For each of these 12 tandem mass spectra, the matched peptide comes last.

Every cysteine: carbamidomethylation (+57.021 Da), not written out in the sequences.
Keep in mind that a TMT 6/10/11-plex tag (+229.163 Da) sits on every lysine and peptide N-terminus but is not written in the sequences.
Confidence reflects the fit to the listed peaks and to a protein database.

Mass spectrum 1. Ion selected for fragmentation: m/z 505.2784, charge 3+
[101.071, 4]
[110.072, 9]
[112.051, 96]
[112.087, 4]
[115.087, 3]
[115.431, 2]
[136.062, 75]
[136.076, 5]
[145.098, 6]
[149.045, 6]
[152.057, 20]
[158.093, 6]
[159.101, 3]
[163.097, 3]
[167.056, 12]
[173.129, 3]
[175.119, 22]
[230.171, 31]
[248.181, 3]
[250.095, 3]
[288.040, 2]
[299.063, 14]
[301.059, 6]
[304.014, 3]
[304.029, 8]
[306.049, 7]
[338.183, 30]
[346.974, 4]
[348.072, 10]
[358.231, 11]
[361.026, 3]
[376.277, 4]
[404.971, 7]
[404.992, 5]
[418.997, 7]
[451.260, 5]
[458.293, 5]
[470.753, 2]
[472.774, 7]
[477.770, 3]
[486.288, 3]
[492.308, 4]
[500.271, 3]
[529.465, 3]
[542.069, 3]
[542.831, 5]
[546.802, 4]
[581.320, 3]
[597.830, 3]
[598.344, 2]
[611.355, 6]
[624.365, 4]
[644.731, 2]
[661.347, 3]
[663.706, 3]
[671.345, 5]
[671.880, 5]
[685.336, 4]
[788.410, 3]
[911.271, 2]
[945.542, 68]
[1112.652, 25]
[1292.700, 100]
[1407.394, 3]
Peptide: QQM[+15.9949]GKEYR
Estimated probability: 0.90
Annotated peaks: 230.171 [cleaved tag]; 338.183 [y2]; 1112.652 [b6-64]; 175.119 [y1]; 358.231 [b1]; 158.093 [y1-17]; 136.076 [immonium Y]; 458.293 [a2]; 101.071 [immonium Q]; 112.087 [immonium R-17]; 661.347 [b7-18^2]; 486.288 [b2]

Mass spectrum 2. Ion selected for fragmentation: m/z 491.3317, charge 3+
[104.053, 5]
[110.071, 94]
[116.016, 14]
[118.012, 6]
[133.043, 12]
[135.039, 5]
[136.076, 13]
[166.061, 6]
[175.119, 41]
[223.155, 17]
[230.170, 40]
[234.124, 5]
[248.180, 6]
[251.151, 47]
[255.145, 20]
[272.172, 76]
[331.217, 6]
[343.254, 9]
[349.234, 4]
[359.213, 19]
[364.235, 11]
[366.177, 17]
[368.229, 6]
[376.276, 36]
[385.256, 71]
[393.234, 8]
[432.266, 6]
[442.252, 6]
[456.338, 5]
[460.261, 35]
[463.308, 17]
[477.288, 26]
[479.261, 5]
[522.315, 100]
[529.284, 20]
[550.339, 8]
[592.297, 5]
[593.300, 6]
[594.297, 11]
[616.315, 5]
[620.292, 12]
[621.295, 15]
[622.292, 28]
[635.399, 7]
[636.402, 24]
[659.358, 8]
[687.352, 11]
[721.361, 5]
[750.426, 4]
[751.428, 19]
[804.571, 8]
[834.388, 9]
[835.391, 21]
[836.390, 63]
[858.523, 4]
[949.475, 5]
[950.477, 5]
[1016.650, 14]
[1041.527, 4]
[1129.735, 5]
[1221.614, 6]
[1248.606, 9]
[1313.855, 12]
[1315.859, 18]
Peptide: LLPDKAK
Estimated probability: 0.85
Annotated peaks: 230.170 [cleaved tag]; 376.276 [y1]; 1016.650 [y5]; 343.254 [b1]; 804.571 [y3]; 456.338 [b2]; 1129.735 [y6]

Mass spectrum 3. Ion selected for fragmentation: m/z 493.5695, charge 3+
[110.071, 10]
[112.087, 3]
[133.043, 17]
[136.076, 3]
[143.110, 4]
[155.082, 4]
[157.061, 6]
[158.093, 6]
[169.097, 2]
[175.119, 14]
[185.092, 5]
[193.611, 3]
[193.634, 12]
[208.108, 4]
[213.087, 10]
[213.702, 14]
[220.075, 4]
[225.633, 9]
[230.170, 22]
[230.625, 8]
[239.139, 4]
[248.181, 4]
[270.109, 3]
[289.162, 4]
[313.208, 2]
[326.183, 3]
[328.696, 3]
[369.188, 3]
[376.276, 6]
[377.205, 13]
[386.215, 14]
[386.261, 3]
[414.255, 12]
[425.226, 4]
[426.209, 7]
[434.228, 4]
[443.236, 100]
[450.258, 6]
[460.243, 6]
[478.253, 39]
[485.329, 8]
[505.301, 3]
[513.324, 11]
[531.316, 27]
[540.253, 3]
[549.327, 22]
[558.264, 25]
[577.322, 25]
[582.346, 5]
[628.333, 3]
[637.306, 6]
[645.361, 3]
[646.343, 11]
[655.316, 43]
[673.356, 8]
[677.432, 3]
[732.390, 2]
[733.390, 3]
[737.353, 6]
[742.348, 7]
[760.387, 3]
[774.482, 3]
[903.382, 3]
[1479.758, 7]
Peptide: M[+15.9949]TVCSPDGPGGR
Estimated probability: 0.99
Annotated peaks: 443.236 [y5]; 655.316 [y7]; 478.253 [b2]; 577.322 [b3]; 558.264 [y6]; 549.327 [a3]; 230.170 [cleaved tag]; 133.043 [immonium C(cam)]; 386.215 [y4]; 175.119 [y1]; 377.205 [b1]; 414.255 [b2-64]; 513.324 [b3-64]; 213.087 [int(PD)]; 673.356 [b4-64]; 742.348 [y8]; 426.209 [y5-17]; 460.243 [b2-18]; 637.306 [y7-18]; 737.353 [b4]; 450.258 [a2]; 158.093 [y1-17]; 185.092 [int(SP)]; 289.162 [y3]; 155.082 [int(GP)]; 369.188 [y4-17]; 270.109 [int(PDG)]; 193.611 [y4^2]; 760.387 [b5-64]; 540.253 [y6-18]; 112.087 [immonium R-17]

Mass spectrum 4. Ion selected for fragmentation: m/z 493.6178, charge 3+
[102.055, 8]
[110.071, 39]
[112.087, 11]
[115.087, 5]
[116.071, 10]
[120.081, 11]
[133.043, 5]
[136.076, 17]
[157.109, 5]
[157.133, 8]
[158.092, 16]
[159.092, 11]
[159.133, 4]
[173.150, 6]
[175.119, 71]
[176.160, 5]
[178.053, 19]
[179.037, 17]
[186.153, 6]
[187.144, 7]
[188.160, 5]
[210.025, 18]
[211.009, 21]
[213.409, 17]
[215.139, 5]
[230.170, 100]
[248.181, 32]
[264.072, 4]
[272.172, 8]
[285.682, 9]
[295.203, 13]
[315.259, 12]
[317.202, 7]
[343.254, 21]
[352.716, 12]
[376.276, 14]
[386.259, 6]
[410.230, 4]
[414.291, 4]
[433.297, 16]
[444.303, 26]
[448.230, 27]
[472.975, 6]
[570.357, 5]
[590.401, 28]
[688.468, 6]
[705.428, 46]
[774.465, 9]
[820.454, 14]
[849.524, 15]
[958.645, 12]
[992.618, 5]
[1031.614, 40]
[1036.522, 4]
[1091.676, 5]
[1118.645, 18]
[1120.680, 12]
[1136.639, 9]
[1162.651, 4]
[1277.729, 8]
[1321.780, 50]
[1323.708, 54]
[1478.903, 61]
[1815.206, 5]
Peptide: SLEKDSWR
Estimated probability: 0.90
Annotated peaks: 230.170 [cleaved tag]; 175.119 [y1]; 1031.614 [b5]; 448.230 [y3]; 1118.645 [b6]; 158.092 [y1-17]; 112.087 [immonium R-17]; 159.092 [immonium W]; 102.055 [immonium E]; 317.202 [b1]; 157.109 [y1-18]; 1162.651 [y7]

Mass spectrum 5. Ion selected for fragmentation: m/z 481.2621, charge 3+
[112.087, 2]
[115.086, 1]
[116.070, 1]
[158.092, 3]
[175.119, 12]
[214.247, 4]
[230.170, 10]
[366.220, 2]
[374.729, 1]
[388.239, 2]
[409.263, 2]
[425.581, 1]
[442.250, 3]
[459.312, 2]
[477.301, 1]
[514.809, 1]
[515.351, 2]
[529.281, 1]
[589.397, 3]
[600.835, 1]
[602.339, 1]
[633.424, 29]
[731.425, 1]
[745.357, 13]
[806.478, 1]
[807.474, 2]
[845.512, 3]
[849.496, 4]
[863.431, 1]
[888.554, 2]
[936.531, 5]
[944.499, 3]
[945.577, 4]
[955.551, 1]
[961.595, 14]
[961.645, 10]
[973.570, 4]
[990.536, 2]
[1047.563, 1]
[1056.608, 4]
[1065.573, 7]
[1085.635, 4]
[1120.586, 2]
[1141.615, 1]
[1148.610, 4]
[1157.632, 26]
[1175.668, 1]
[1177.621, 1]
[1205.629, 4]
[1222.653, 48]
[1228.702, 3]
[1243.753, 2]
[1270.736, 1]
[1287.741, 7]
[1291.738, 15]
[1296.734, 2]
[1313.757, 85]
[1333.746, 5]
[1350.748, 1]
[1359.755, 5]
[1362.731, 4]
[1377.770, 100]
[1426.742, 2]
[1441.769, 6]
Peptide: M[+15.9949]ESTDTKR
Estimated probability: 0.90
Annotated peaks: 633.424 [y3]; 745.357 [b5-64]; 175.119 [y1]; 230.170 [cleaved tag]; 1065.573 [y7]; 1441.769 [p]; 936.531 [y6]; 849.496 [y5]; 158.092 [y1-17]; 442.250 [b2-64]; 112.087 [immonium R-17]; 515.351 [y2-17]; 366.220 [y4-17^2]; 374.729 [y4^2]; 1047.563 [y7-18]; 731.425 [y4-17]; 529.281 [b3-64]

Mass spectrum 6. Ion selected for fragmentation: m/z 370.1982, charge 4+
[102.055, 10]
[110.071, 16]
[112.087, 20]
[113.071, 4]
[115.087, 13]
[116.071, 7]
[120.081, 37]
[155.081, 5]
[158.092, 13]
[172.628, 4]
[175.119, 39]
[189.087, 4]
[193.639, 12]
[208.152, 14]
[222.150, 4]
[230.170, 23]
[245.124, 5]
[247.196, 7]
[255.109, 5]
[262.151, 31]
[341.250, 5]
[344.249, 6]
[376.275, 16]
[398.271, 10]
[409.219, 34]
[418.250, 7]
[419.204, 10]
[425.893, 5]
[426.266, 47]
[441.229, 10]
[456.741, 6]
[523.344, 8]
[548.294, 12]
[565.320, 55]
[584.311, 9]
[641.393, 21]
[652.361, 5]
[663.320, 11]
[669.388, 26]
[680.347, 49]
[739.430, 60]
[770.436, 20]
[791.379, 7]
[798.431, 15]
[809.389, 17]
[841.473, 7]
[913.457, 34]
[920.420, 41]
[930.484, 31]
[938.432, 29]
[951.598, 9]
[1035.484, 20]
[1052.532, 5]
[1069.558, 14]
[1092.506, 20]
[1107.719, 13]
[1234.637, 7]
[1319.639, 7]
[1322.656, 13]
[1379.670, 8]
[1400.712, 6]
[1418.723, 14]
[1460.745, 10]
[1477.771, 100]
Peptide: RGPEEDRFSR
Estimated probability: 0.99
Annotated peaks: 1477.771 [p]; 565.320 [y4]; 680.347 [y5]; 426.266 [b2-17]; 920.420 [y7-18]; 175.119 [y1]; 120.081 [immonium F]; 409.219 [y3]; 913.457 [b6]; 262.151 [y2]; 938.432 [y7]; 669.388 [b4]; 230.170 [cleaved tag]; 641.393 [a4]; 770.436 [a5]; 1035.484 [y8]; 112.087 [immonium R-17]; 1092.506 [y9]; 809.389 [y6]; 798.431 [b5]; 1069.558 [b7]; 158.092 [y1-17]; 193.639 [b1^2]; 548.294 [y4-17]; 663.320 [y5-17]; 419.204 [int(DRF)]; 102.055 [immonium E]; 791.379 [y6-18]; 1052.532 [b7-17]; 245.124 [y2-17]; 652.361 [b4-17]; 155.081 [int(GP)]; 222.150 [b2^2]

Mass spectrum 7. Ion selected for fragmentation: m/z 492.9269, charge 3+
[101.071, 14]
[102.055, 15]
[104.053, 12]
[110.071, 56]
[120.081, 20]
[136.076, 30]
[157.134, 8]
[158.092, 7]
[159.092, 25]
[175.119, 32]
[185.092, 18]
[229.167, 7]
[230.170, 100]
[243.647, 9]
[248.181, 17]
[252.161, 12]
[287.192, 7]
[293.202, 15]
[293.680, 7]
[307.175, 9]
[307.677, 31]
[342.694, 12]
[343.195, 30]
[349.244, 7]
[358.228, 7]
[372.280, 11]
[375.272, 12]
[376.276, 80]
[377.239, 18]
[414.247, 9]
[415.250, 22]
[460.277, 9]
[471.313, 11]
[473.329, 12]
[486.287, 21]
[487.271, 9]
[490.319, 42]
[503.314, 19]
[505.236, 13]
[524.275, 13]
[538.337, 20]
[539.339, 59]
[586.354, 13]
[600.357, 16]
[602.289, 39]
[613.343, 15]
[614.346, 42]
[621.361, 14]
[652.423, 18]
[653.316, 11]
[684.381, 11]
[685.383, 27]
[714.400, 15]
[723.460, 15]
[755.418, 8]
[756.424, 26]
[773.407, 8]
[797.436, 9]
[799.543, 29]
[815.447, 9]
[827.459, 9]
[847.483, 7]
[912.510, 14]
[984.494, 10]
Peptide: GIWSTTPSNER
Estimated probability: 0.90
Annotated peaks: 230.170 [cleaved tag]; 602.289 [y5]; 175.119 [y1]; 756.424 [b5-18]; 159.092 [immonium W]; 102.055 [immonium E]; 505.236 [y4]; 586.354 [b3]; 372.280 [a2]; 287.192 [b1]; 158.092 [y1-17]

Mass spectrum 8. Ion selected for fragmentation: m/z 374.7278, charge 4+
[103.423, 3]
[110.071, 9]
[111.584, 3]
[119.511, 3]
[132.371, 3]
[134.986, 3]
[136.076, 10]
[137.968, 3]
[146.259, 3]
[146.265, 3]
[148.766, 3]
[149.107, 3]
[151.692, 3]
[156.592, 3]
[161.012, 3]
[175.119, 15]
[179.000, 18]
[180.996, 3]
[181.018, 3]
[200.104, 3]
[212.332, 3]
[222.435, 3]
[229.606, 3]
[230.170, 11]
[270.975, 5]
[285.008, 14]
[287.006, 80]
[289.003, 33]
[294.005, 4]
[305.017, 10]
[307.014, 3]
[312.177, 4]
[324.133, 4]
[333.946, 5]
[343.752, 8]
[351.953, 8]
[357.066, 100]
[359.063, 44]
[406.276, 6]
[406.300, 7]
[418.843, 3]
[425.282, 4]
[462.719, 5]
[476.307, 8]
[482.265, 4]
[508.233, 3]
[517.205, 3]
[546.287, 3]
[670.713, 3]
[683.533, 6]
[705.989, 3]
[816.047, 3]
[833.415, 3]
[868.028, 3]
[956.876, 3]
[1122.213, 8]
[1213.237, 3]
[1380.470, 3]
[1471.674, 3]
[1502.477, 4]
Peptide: VKYTPHHR
Estimated probability: 0.90
Annotated peaks: 175.119 [y1]; 230.170 [cleaved tag]; 136.076 [immonium Y]; 110.071 [immonium H]; 343.752 [b2^2]; 312.177 [y2]; 425.282 [b3^2]; 546.287 [y4]; 156.592 [y2^2]

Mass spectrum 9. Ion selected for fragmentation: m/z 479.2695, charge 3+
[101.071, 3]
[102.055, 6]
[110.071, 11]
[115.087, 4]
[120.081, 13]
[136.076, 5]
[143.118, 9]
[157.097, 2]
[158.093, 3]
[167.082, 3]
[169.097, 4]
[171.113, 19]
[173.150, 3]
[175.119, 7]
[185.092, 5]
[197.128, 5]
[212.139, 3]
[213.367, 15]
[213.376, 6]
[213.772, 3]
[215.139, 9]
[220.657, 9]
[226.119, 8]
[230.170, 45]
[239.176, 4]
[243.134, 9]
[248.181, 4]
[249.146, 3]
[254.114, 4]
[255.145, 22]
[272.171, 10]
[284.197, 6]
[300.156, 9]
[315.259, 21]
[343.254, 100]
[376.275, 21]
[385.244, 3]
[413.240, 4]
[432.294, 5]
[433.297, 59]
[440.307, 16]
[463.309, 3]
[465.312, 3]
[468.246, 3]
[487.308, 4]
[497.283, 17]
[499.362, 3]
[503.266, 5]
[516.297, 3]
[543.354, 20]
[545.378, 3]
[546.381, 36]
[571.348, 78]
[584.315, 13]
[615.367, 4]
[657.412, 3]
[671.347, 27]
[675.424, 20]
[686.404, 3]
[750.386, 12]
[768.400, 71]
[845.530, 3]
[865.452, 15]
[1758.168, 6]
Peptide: IPMPPSSPQPR
Estimated probability: 0.99
Annotated peaks: 343.254 [b1]; 571.348 [b3]; 768.400 [y7]; 230.170 [cleaved tag]; 671.347 [y6]; 255.145 [y2-17]; 315.259 [a1]; 543.354 [a3]; 497.283 [y4]; 440.307 [b2]; 865.452 [y8]; 584.315 [y5]; 750.386 [y7-18]; 272.171 [y2]; 226.119 [int(PQ)]; 175.119 [y1]; 185.092 [int(PS)]; 167.082 [int(PS-18)]; 101.071 [immonium Q]; 158.093 [y1-17]; 249.146 [y4^2]; 157.097 [int(PS-28)]

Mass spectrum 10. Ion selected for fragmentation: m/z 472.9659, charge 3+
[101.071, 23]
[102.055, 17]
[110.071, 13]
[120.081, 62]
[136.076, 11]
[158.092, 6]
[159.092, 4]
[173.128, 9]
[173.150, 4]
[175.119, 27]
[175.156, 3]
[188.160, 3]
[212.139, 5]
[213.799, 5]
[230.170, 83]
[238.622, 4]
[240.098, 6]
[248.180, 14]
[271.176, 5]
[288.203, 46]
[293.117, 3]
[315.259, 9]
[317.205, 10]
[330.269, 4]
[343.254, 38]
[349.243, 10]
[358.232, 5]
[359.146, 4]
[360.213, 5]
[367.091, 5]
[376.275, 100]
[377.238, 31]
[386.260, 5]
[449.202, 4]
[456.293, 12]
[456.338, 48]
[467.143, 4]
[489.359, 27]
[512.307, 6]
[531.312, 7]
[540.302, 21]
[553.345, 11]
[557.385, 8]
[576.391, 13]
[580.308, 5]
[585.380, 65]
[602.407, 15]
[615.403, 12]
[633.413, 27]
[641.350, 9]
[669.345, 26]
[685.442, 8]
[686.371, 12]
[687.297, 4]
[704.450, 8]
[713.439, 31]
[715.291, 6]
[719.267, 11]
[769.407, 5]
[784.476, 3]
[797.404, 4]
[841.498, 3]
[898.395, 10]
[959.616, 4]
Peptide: LLEQAGSLK
Estimated probability: 0.99
Annotated peaks: 376.275 [y1]; 230.170 [cleaved tag]; 585.380 [b3]; 456.338 [b2]; 343.254 [b1]; 713.439 [b4]; 633.413 [y4]; 489.359 [y2]; 101.071 [immonium Q]; 102.055 [immonium E]; 576.391 [y3]; 615.403 [y4-18]; 315.259 [a1]; 557.385 [a3]; 704.450 [y5]; 685.442 [a4]; 784.476 [b5]; 841.498 [b6]

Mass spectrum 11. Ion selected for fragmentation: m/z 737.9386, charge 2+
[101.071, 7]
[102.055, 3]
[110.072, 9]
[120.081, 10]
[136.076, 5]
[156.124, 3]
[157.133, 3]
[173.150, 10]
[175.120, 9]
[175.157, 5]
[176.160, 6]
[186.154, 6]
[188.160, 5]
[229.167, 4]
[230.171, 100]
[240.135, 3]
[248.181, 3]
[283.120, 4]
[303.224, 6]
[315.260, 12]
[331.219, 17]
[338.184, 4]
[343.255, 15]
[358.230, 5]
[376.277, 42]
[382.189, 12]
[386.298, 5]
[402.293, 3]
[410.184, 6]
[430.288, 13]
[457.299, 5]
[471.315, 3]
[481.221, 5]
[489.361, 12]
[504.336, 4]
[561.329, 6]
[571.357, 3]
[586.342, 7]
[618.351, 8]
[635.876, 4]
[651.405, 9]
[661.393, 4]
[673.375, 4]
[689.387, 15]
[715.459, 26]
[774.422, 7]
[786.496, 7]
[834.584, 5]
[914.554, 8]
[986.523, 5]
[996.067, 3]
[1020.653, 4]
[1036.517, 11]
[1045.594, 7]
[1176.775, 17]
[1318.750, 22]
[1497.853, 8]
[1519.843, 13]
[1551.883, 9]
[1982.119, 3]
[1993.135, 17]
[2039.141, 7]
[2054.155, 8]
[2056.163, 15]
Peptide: TVMGAAPELK
Estimated probability: 0.99
Annotated peaks: 230.171 [cleaved tag]; 376.277 [y1]; 715.459 [y4]; 331.219 [b1]; 689.387 [b5]; 430.288 [b2]; 489.361 [y2]; 618.351 [b4]; 914.554 [y7]; 1045.594 [y8]; 786.496 [y5]; 561.329 [b3]; 303.224 [a1]; 986.523 [b8]; 661.393 [a5]; 240.135 [int(AAP)]; 102.055 [immonium E]; 402.293 [a2]

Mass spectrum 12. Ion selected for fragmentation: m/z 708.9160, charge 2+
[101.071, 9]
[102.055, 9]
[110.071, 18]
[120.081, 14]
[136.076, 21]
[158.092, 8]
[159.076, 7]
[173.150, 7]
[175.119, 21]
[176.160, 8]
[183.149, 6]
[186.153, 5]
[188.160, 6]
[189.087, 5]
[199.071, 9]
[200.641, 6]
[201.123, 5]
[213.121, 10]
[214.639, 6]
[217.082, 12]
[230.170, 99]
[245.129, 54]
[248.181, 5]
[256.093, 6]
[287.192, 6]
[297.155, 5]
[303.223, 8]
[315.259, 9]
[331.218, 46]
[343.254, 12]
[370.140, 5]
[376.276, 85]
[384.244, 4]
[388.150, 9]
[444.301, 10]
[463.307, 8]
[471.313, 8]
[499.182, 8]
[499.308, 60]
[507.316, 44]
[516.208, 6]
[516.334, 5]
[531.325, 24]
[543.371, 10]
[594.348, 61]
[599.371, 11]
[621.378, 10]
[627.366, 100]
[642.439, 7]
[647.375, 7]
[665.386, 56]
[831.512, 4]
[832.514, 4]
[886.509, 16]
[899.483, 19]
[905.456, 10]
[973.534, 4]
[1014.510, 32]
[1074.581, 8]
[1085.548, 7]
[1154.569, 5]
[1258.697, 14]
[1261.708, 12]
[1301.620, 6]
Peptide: LTVVEDVTVGR
Estimated probability: 0.90
Annotated peaks: 230.170 [cleaved tag]; 531.325 [y5]; 175.119 [y1]; 886.509 [b6]; 343.254 [b1]; 444.301 [b2]; 543.371 [b3]; 315.259 [a1]; 102.055 [immonium E]; 158.092 [y1-17]; 1074.581 [y10]; 642.439 [b4]; 973.534 [y9]

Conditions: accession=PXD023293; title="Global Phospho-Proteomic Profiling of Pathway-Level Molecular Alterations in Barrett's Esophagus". The sample derives from Homo sapiens. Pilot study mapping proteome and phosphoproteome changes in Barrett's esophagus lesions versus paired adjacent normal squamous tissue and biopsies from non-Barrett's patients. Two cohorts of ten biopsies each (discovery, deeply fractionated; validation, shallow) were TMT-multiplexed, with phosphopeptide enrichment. Digestion of the proteins employed trypsin. Measurements were performed with Q Exactive HF-X as the instrument. Charge deconvolution was applied to those fragments whose charge was readable.